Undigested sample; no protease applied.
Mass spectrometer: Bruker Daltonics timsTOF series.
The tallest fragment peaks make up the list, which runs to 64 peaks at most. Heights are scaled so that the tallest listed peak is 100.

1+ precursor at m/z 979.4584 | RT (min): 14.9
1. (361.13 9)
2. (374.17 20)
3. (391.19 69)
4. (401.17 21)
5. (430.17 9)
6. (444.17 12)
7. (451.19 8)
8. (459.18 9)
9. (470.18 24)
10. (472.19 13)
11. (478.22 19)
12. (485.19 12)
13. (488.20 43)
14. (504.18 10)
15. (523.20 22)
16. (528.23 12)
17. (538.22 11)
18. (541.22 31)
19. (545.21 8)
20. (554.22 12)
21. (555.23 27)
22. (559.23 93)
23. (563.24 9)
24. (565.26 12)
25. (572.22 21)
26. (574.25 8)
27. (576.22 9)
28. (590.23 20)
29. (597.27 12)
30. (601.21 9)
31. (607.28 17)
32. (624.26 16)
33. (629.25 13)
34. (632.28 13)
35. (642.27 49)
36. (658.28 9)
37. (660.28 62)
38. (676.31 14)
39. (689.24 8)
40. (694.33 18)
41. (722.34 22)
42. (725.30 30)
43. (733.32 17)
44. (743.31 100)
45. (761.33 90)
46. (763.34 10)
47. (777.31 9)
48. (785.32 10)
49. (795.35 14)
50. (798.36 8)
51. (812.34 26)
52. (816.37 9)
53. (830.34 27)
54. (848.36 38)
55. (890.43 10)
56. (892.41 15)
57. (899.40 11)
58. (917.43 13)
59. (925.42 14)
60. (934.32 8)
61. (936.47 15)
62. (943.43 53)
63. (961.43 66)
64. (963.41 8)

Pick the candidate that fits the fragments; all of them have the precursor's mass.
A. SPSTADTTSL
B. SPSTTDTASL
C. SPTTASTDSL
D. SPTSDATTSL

Candidate D. Ion types: b and y; matched: 7 for A, 5 for B, 5 for C and 9 for D.

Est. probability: 0.99
Peak annotations: 743.31: b8-H2O; 559.23: b6; 761.33: b8; 961.43: precursor-H2O; 660.28: b7; 642.27: b7-H2O; 488.20: b5; 848.36: b9; 541.22: b6-H2O; 830.34: b9-H2O; 470.18: b5-H2O; 401.17: int(PTSD); 694.33: y7; 733.32: a8; 607.28: y6; 892.41: y9; 795.35: y8; 676.31: y7-H2O; 472.19: int(PTSDA); 632.28: a7
Probable second peptide in the scan: SEAQSSPQF, charge 1, m/z 980.43; its peaks: 391.19: y3; 478.22: y4; 565.26: y5; 590.23: b6